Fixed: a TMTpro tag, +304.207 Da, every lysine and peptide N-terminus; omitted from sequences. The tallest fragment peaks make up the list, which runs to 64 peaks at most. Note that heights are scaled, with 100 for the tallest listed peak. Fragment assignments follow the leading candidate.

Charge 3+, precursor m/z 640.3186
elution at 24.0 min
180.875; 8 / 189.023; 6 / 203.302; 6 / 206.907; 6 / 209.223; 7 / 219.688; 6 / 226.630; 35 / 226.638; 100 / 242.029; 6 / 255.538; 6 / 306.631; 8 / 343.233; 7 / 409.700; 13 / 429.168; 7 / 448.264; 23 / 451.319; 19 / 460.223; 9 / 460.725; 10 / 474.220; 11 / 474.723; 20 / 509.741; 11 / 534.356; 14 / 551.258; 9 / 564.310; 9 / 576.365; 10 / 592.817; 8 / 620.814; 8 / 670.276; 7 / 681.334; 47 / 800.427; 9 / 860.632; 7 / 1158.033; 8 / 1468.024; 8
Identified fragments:
409.700  b5++
451.319  y1
474.220  b6++
509.741  b7++
534.356  y2-CH4SO
551.258  b8-H2O++
681.334  b4
800.427  y4
Leading candidate: SSSDHEATAMM[Oxidation]K
Reliability: 0.55
Other possibilities: SSSDHEATAM[Oxidation]MK, 0.40
The peaks do not settle the modification site.

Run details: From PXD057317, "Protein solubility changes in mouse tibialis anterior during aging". Sample source (organism): Mus musculus. Conditions of this sample: material: tibialis anterior muscle; fraction: 54. Protein digestion was performed with trypsin. Fragmentation was carried out by HCD, with Orbitrap Exploris 480 as the instrument.